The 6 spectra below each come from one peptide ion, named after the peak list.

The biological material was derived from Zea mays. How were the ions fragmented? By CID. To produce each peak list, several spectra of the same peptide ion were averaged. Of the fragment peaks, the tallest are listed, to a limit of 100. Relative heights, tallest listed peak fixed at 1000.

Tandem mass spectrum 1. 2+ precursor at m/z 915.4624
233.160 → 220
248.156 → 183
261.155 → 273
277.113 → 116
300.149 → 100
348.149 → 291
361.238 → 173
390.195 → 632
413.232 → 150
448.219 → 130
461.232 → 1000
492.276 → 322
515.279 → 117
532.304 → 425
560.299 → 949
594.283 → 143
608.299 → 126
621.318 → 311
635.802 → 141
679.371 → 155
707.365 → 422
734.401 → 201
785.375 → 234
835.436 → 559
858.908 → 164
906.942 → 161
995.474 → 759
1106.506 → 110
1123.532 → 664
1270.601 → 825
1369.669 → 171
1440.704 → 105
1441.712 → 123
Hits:
1. IFEAVFQC[+57.0215]TLEMITK | confident
Backbone bonds with an ion: 11 of 14
Matched peaks: b4+ (461.232); b5+ (560.299); y10+ (1270.601); y9+ (1123.532); b3+ (390.195); a5+ (532.304); b6+ (707.365); y4+ (492.276); y5+ (621.318); internal FEA (348.149); b2+ (261.155); y13++ (785.375); a2+ (233.160); y6+ (734.401); y2+ (248.156); y3+ (361.238); y11+ (1369.669); y14++ (858.908); prec-NH3++ (906.942); a6+ (679.371); y10++ (635.802); y12+ isotope (1441.712); internal FE (277.113); y9-NH3+ (1106.506); y12+ (1440.704); internal EAV (300.149)

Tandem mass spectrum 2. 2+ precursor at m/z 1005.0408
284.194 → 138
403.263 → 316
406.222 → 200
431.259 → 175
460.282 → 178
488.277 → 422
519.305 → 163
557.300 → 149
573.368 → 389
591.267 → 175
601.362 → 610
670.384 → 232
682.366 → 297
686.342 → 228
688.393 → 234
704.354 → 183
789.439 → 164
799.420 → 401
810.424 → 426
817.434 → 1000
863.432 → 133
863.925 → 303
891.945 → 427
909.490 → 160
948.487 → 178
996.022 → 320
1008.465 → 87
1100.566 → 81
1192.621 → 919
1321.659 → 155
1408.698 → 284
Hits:
1. ILGFGLSEPWVQYLSATK | confident
Backbone bonds with an ion: 13 of 17
Matched peaks: b8+ (817.434); y10+ (1192.621); b6+ (601.362); y16++ (891.945); y7+ (810.424); b5+ (488.277); b8-H2O+ (799.420); a6+ (573.368); prec-H2O++ (996.022); a4+ (403.263); y6+ (682.366); y12+ (1408.698); b7+ (688.393); b7-H2O+ (670.384); y4+ (406.222); y17++ (948.487); a5+ (460.282); b4+ (431.259); a8+ (789.439); y5+ (519.305); y8+ (909.490); y11+ (1321.659); b3+ (284.194); y15++ (863.432); b10+ (1100.566)

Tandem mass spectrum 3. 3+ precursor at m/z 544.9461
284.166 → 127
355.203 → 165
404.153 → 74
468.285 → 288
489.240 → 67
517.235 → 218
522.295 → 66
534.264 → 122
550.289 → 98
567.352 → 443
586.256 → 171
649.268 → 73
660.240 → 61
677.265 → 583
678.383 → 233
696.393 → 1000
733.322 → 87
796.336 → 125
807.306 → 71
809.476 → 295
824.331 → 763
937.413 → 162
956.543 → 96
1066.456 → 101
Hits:
1. KDC[+57.0215]LC[+57.0215]FIEVIAHK | confident
Backbone bonds with an ion: 9 of 12
Organism: Zea mays
Matched peaks: y6+ (696.393); b6+ (824.331); b5+ (677.265); y5+ (567.352); y7+ (809.476); y4+ (468.285); y6-H2O+ (678.383); b4+ (517.235); y3+ (355.203); b7+ (937.413); y2+ (284.166); a6+ (796.336); internal LC[+57.0215]FI (534.264); b8+ (1066.456); y8+ (956.543); b3+ (404.153); a5+ (649.268); b6-NH3+ (807.306); a4+ (489.240); b5-NH3+ (660.240)

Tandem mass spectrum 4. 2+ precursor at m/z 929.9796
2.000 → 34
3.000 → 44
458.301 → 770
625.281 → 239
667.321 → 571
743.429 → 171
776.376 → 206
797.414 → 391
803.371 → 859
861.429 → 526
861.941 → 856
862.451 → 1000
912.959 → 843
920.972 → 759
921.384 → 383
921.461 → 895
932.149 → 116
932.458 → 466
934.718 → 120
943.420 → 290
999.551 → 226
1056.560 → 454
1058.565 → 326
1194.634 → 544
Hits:
1. HQSELAHGANAGLDIAVR | fairly confident
Backbone bonds with an ion: 6 of 17
Matched peaks: y17++ 2nd isotope (862.451); prec-NH3++ (921.461); b7+ (803.371); y17++ isotope (861.941); y4+ (458.301); prec-H2O++ (920.972); y17++ (861.429); y11+ (1056.560); y16++ (797.414); y10+ (999.551); y7+ (743.429)

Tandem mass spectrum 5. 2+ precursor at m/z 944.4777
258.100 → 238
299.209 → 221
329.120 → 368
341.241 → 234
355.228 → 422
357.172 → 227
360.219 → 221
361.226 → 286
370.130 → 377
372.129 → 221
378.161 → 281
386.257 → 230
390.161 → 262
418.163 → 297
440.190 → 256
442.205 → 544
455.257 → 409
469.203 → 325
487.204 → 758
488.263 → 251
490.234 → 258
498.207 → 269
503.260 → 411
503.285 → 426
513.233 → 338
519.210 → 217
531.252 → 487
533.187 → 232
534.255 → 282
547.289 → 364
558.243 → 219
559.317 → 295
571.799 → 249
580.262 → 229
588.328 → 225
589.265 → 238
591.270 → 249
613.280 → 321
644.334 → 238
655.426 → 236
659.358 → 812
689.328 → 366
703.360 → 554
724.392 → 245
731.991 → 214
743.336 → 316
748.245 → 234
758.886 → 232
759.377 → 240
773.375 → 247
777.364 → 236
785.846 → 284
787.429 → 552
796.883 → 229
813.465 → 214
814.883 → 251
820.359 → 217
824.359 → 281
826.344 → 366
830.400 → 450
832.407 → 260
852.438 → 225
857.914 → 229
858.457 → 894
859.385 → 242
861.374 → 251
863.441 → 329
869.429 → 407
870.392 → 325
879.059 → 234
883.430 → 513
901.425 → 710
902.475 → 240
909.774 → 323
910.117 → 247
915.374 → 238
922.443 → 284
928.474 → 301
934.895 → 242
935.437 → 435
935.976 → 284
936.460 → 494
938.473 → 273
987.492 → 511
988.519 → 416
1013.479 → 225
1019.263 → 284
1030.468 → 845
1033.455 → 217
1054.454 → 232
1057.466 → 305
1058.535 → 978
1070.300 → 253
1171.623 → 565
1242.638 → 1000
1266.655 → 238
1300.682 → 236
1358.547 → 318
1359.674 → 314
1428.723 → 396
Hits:
1. LAGMSAGEIAEAQADIVNK | confident
Backbone bonds with an ion: 11 of 18
Matched peaks: y10+ (1058.535); y8+ (858.457); b11+ (1030.468); y6+ (659.358); b10+ (901.425); y11+ (1171.623); y7+ (787.429); b5-H2O+ (442.205); b10-H2O+ (883.430); y9+ (987.492); b6+ (531.252); b9+ (830.400); prec-H2O++ (935.437); a6+ (503.260); y14+ (1428.723); b6-H2O+ (513.233); prec-NH3++ (935.976); y16-H2O++ (814.883); internal AGE (258.100); y12+ (1300.682); y5+ (588.328); y3+ (360.219)

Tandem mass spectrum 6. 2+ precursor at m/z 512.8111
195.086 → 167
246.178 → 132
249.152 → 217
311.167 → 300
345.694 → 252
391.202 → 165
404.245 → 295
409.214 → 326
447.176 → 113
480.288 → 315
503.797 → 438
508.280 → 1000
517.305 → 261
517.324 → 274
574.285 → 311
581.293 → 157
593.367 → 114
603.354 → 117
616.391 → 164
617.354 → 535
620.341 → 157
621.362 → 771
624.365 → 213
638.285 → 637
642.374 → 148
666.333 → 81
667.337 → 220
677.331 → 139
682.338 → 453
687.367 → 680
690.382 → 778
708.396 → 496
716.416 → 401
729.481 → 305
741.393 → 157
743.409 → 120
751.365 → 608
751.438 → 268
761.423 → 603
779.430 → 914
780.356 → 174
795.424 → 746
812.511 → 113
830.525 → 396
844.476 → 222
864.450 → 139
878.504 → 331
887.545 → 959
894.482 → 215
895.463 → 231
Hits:
1. HGTLVLSAVK | confident
Backbone bonds with an ion: 9 of 9
Matched peaks: b5+ (508.280); y9+ (887.545); b8+ (779.430); b7-H2O+ (690.382); b6+ (621.362); b8-H2O+ (761.423); b7+ (708.396); prec-H2O++ (503.797); y8+ (830.525); b9+ (878.504); b4+ (409.214); a5+ (480.288); y7+ (729.481); y4+ (404.245); y5+ (517.324); a8+ (751.438); b7-H2O++ (345.694); b2+ (195.086); b4-H2O+ (391.202); y6+ (616.391); y2+ (246.178); b6-H2O+ (603.354); a6+ (593.367); y8-H2O+ (812.511)